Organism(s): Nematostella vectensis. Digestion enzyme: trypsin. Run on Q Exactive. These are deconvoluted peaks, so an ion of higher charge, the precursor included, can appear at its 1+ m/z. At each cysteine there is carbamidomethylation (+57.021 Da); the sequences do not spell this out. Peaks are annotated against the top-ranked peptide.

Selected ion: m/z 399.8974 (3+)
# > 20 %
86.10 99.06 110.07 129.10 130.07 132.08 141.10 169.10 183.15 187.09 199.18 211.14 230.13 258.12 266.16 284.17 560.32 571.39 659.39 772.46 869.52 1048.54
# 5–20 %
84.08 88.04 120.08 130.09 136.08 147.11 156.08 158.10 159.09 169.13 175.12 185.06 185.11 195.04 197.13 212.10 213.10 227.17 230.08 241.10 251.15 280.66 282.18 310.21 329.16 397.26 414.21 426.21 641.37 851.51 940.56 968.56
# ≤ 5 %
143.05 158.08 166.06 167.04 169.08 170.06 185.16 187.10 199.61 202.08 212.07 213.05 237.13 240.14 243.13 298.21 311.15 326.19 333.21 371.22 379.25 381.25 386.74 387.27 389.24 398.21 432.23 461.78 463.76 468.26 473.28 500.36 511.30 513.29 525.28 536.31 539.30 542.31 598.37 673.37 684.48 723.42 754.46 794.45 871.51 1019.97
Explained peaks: 869.52 = y7+ | 86.10 = Imm-L/I | 230.13 = a2+ | 659.39 = y5+ | 258.12 = b2+ | 560.32 = y4+ | 284.17 = y2+ | 110.07 = Imm-H | 183.15 = int(PL-CO) | 772.46 = y6+ | 211.14 = int(PL) | 141.10 = int(AP-CO) | 129.10 = y1-H2O+ | 169.10 = int(AP) | 266.16 = y2-H2O+ | 147.11 = y1+ | 159.09 = Imm-W | 84.08 = Imm-K-NH3 | 136.08 = Imm-Y | 940.56 = y8+ | 130.09 = y1-NH3+ | 251.15 = int(LH) | 397.26 = y3+ | 282.18 = int(APL) | 414.21 = int(YLH) | 329.16 = b3+ | 426.21 = b4+ | 310.21 = int(PLV) | 280.66 = y4++ | 539.30 = b5+ | 511.30 = a5+ | 723.42 = int(PLVYLH) | 473.28 = int(PLVY) | 542.31 = y4-H2O+ | 468.26 = int(WAPL) | 381.25 = int(APLV) | 386.74 = y6++ | 311.15 = b3-H2O+ | 379.25 = y3-H2O+
Candidates:
  AWAPLVYLHK (98%)
Formula: C60H88N14O12; Error: -0.2 ppm; Share of listed intensity explained: 63%; Bond coverage: 8 of 9; Protein: Peptidoglycan binding-like domain-containing protein (NEMVEDRAFT_v1g214361, A7SM14); Location: 100-109; Precursor neutral mass: 1196.670 Da